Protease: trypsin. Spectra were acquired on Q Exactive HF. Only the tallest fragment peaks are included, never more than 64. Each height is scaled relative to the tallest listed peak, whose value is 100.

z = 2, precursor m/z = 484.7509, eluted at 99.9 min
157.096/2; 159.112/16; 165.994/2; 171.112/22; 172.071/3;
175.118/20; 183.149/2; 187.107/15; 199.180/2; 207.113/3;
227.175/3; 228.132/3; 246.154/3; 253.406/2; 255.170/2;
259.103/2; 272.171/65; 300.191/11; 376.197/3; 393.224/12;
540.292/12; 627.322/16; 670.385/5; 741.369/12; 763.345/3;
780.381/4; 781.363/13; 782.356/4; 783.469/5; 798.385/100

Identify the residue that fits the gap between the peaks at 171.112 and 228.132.
The two peaks differ by 57.020; this matches glycine (G), residue mass 57.021.

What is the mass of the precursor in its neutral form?
In daltons, 967.487, from (m/z − 1.00728) × 2.

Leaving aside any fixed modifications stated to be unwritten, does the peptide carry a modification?
No modification to report.

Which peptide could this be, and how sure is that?
AVGNSFFAR
P(correct): 99%

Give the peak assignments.
internal-VG	157.096
b2	171.112
internal-GN	172.071
y1	175.118
b3	228.132
y2	246.154
internal-GNS	259.103
y3-NH3	376.197
y3	393.224
y4	540.292
y5	627.322
y6	741.369
y7-H2O	780.381
y7-NH3	781.363
y7	798.385

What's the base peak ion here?
m/z 798.385 = y7; the last 7 residues (GNSFFAR), charge 1+.